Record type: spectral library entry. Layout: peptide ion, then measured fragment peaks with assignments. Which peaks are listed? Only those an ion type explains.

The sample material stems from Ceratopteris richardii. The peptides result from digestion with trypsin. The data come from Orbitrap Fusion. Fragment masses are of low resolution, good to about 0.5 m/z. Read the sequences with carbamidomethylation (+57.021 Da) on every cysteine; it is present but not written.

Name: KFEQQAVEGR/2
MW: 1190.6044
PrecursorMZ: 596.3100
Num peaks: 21
232.10 14 y2
258.07 4 b2-H2O
276.13 9 b2
387.21 9 b3-H2O
405.15 11 b3
460.14 8 y4
587.62 100 precursor-H2O(2+)
659.28 15 y6
661.26 5 b5
770.38 8 y7-NH3
787.39 34 y7
788.26 5 y7 isotope
814.39 16 b7-NH3
831.46 13 b7
898.35 5 y8-H2O
916.35 43 y8
917.35 22 y8 isotope
960.44 26 b8
961.44 19 b8 isotope
1063.46 41 y9
1064.56 28 y9 isotope
How sure: 0.99

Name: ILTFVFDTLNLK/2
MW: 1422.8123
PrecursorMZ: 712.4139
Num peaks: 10
487.38 19 y4
574.34 35 b5
599.33 47 y10(2+)
836.41 25 b7
850.48 100 y7
851.45 45 y7 isotope
949.51 54 y8
1096.71 33 y9
1197.68 73 y10
1198.65 32 y10 isotope
How sure: 0.99

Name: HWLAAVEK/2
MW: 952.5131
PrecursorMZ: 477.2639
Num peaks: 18
276.24 2 y2
296.14 10 a2
324.09 25 b2
375.23 2 y3
419.19 2 b3-H2O
437.15 3 b3
467.94 33 precursor-H2O(2+)
517.27 7 y5
579.31 3 b5
612.42 3 y6-H2O
630.37 100 y6
631.27 24 y6 isotope
678.34 8 b6
679.37 4 b6 isotope
807.35 11 b7
808.35 4 b7 isotope
816.40 34 y7
817.35 15 y7 isotope
How sure: 0.99

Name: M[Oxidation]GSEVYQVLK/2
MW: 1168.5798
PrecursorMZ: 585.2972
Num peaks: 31
187.02 3 b2-H2O
205.09 7 b2
260.20 5 y2
292.09 3 b3
359.18 5 y3
403.18 3 b4-H2O
421.14 6 b4
487.35 8 y4
488.36 2 y4 isotope
502.17 3 b5-H2O
520.20 8 b5
521.27 2 b5 isotope
576.44 100 precursor-H2O(2+)
650.35 29 y5
651.36 9 y5 isotope
683.26 2 b6
749.38 14 y6
750.39 6 y6 isotope
811.35 3 b7
812.45 2 b7 isotope
878.47 20 y7
879.43 9 y7 isotope
893.30 2 b8-NH3
910.36 6 b8
911.32 3 b8 isotope
947.50 8 y8-H2O
965.46 8 y8
966.51 5 y8 isotope
1022.50 5 y9
1023.46 11 b9
1024.42 4 b9 isotope
How sure: 0.99

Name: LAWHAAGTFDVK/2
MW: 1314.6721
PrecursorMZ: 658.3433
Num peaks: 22
246.27 31 y2
473.18 34 y9(2+)
480.29 17 a4
508.30 34 y4 or b4
566.47 100 y10(2+)
579.28 47 b5
580.10 12 b5 isotope
601.97 54 y11(2+)
649.56 50 precursor-H2O(2+)
666.31 16 y6
667.25 7 y6 isotope
737.37 61 y7
738.32 18 y7 isotope
808.36 93 y8
809.38 39 y8 isotope
945.47 43 y9
946.42 21 y9 isotope
1070.48 95 b10
1071.47 46 b10 isotope
1131.53 6 y10
1169.50 28 b11
1170.53 16 b11 isotope
How sure: 0.99

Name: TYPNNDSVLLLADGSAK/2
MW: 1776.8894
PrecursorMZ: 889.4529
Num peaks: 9
548.11 3 y6
661.16 3 y7
748.46 6 y15-H2O(2+)
757.39 100 y15(2+)
839.11 2 y16(2+)
1073.37 3 y11
1074.33 2 y11 isotope
1513.38 4 y15
1514.39 3 y15 isotope
How sure: 0.99